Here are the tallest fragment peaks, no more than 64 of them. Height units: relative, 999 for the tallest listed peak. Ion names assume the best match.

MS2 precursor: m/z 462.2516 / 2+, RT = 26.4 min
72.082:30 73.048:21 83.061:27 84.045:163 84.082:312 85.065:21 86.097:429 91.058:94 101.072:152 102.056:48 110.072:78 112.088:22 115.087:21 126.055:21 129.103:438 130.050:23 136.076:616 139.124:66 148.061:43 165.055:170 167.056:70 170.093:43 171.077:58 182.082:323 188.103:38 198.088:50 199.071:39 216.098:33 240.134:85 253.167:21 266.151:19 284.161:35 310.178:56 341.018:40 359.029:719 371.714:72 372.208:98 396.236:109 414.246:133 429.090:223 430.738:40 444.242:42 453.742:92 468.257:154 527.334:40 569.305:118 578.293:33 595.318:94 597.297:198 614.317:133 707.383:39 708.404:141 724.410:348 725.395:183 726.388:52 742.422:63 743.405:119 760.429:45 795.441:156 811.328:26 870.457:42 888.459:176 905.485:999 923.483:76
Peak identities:
| m/z | ion |
|---|---|
| 84.045 | E-H2O immonium |
| 84.082 | K-NH3 immonium |
| 86.097 | L/I immonium |
| 101.072 | a1 |
| 102.056 | E immonium |
| 112.088 | R-NH3 immonium |
| 136.076 | Y immonium |
| 182.082 | y1 |
| 188.103 | a2 |
| 198.088 | b2-H2O |
| 199.071 | b2-NH3 |
| 216.098 | b2 |
| 310.178 | y2 |
| 371.714 | b6++ |
| 396.236 | internal REK-H2O |
| 414.246 | internal REK |
| 453.742 | parent-NH3++ |
| 468.257 | b4-NH3 |
| 527.334 | internal IREK |
| 578.293 | y4-NH3 |
| 595.318 | y4 |
| 597.297 | b5-NH3 |
| 708.404 | y5 |
| 724.410 | b6-H2O |
| 725.395 | b6-NH3 |
| 742.422 | b6 |
| 795.441 | y6 |
Peptide matches: {"QSIREKY": "probable"}
PTMs: none
Molecular formula: C40H66N12O13
Calculated mass: 922.4872 Da
Share of listed intensity explained: 48%
Bonds covered: 5 of 6

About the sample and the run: Sample from Homo sapiens. Sample details: extract: MHC class I immunoprecipitated peptides. Was there a digestion step? No, the peptides were measured without protease treatment. Instrument: orbitrap.